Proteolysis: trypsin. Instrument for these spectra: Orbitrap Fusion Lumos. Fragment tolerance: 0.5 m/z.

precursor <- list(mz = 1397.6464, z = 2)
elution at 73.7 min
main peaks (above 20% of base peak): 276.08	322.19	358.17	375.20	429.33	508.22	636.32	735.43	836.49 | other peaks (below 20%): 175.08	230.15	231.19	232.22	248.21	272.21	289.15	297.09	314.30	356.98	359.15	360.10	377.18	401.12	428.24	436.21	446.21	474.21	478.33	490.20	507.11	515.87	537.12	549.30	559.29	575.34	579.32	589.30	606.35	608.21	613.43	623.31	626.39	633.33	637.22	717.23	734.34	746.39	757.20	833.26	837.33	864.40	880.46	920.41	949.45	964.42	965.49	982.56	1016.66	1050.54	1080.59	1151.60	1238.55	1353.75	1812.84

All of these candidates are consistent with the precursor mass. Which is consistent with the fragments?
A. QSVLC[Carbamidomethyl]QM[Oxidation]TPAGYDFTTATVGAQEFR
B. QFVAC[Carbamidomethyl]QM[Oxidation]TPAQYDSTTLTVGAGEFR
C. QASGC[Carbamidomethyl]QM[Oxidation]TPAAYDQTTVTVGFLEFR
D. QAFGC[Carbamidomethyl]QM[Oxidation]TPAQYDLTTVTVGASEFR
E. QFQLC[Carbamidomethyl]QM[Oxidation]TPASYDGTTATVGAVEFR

QFVAC[Carbamidomethyl]QM[Oxidation]TPAQYDSTTLTVGAGEFR, listed as B. Compare the matched b and y ions: 5 for A, 19 for B, 4 for C, 3 for D and 6 for E.

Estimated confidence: secure
Fragment assignments: y1 = 175.08, y2 = 322.19, y4 = 508.22, y5 = 579.32, y6 = 636.32, y7 = 735.43, y8 = 836.49, y9 = 949.45, y10 = 1050.54, y11 = 1151.60, y12 = 1238.55, y13 = 1353.75, y17 = 1812.84, b2 = 276.08, b3 = 375.20, b4 = 446.21, b5 = 606.35, b6 = 734.34, b8 = 982.56, y4-H2O = 490.20, b3-NH3 = 358.17, b4-H2O = 428.24, b4-NH3 = 429.33, b5-NH3 = 589.30, b6-NH3 = 717.23, b7-NH3 = 864.40, b8-H2O = 964.42, b8-NH3 = 965.49, a2 = 248.21, y6 iso1 = 637.22, y8 iso1 = 837.33